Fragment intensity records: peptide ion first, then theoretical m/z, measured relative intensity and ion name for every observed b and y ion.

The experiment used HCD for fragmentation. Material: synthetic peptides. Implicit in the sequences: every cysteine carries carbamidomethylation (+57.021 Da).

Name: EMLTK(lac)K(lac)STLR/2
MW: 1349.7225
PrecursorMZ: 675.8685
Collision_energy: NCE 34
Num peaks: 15
175.119 282 y1
261.090 330 b2
288.203 98 y2
374.174 65 b3
389.251 97 y3
438.761 103 y6²⁺
475.222 11 b4
476.283 464 y4
489.285 91 y7²⁺
545.827 23 y8²⁺
675.338 112 b5
676.399 763 y5
876.515 606 y6
977.563 999 y7
1090.647 512 y8

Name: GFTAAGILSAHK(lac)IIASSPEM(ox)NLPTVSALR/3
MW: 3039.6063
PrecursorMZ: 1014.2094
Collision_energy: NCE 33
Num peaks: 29
175.119 109 y1
205.097 54 b2
306.145 51 b3
359.240 38 y3
377.182 38 b4
446.272 165 y4
448.219 38 b5
505.241 20 b6
545.341 24 y5
613.830 38 b12²⁺
618.325 40 b7
646.388 49 y6
672.353 191 y12²⁺
715.869 25 y13²⁺
743.441 999 y7
856.525 127 y8
970.568 148 y9
1026.537 40 b11
1117.603 87 y10
1226.653 130 b12
1246.646 41 y11
1339.737 180 b13
1343.699 212 y12
1452.821 109 b14
1517.763 27 y14
1523.858 104 b15
1588.800 41 y15
1610.890 47 b16
1697.922 27 b17

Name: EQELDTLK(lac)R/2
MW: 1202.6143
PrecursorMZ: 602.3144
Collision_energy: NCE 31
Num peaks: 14
175.119 590 y1
258.108 132 b2
352.701 3 y5²⁺
375.235 230 y2
387.151 50 b3
488.319 132 y3
515.259 33 b8²⁺
537.793 21 y8²⁺
589.367 488 y4
615.262 6 b5
704.394 999 y5
817.478 416 y6
946.520 432 y7
1074.579 3 y8

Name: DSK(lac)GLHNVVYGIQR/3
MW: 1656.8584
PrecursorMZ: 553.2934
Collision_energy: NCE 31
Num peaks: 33
175.119 317 y1
203.066 155 b2
237.145 5 y4²⁺
287.148 16 b5²⁺
303.178 62 y2
318.677 102 y5²⁺
368.211 22 y6²⁺
403.182 54 b3
412.698 101 b7²⁺
416.262 45 y3
417.745 8 y7²⁺
460.204 22 b4
462.233 83 b8²⁺
473.283 571 y4
511.767 14 b9²⁺
543.296 131 y9²⁺
573.288 22 b5
593.299 9 b10²⁺
628.349 144 y11²⁺
636.346 999 y5
710.347 12 b6
728.407 179 y12²⁺
735.415 363 y6
771.923 12 y13²⁺
824.390 156 b7
834.483 123 y7
923.458 263 b8
948.526 148 y8
1022.527 62 b9
1085.585 25 y9
1185.590 3 b10
1198.669 5 y10
1242.611 8 b11

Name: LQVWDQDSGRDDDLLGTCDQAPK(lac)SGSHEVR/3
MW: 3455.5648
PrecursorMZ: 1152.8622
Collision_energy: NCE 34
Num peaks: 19
175.119 191 y1
242.150 679 b2
274.187 174 y2
341.218 191 b3
534.775 338 y9²⁺
540.289 58 y4
570.294 110 y10²⁺
684.342 135 y6
771.374 228 y7
971.490 83 y8
1068.543 999 y9
1139.580 262 y10
1267.639 186 y11
1530.646 136 b13
1643.730 66 b14
1672.248 66 y29²⁺
1700.766 66 y15
1756.814 72 b15
1813.850 72 y16

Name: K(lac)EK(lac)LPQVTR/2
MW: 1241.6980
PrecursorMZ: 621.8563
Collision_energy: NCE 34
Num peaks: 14
175.119 72 y1
276.167 64 y2
300.677 18 y5²⁺
330.166 174 b2
357.219 3 y6²⁺
375.235 39 y3
457.277 5 y7²⁺
503.294 35 y4
530.282 439 b3
600.346 999 y5
643.366 52 b4
713.430 323 y6
913.547 537 y7
1042.589 247 y8

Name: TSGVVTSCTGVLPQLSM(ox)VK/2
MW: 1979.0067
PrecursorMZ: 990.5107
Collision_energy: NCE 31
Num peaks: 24
147.113 131 y1
189.087 118 b2
246.108 369 b3
246.181 76 y2
345.177 602 b4
393.217 63 y3
444.245 215 b5
480.249 252 y4
545.293 40 b6
593.333 108 y5
632.325 48 b7
674.852 12 y12²⁺
721.391 38 y6
768.892 8 y14²⁺
818.444 999 y7
867.960 52 y16²⁺
931.528 325 y8
950.425 38 b10
1030.597 53 y9
1049.493 17 b11
1087.618 184 y10
1188.666 124 y11
1259.630 31 b13
1435.728 17 y13

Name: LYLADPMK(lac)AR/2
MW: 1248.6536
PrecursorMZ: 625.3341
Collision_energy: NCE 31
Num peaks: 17
175.119 154 y1
246.156 44 y2
277.155 647 b2
337.686 68 y5²⁺
390.239 100 b3
395.200 31 y6²⁺
430.718 1 y7²⁺
446.272 21 y3
461.276 13 b4
576.303 9 b5
577.313 35 y4
674.365 999 y5
789.392 258 y6
860.429 358 y7
973.514 383 y8
1004.512 1 b8
1136.577 25 y9

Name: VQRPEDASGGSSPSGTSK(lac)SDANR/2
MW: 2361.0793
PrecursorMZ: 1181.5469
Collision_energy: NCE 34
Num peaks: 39
175.119 221 y1
228.134 114 b2
289.162 44 y2
360.199 780 y3
384.235 294 b3
475.226 50 y4
562.258 72 y5
610.331 155 b5
725.358 999 b6
762.374 33 y6
796.395 48 b7
849.406 46 y7
883.427 42 b8
940.448 40 b9
950.454 33 y8
989.933 35 y20²⁺
997.470 45 b10
1007.475 57 y9
1067.983 48 y21²⁺
1084.502 49 b11
1094.491 27 b22²⁺
1094.507 27 y10
1132.013 9 y22²⁺
1171.534 139 b12
1191.560 208 y11
1278.592 84 y12
1355.619 33 b14
1365.624 44 y13
1412.640 32 b15
1422.646 61 y14
1479.667 95 y15
1513.688 24 b16
1566.699 72 y16
1600.720 30 b17
1637.736 529 y17
1752.763 84 y18
1800.836 25 b18
1887.868 25 b19
1978.858 140 y20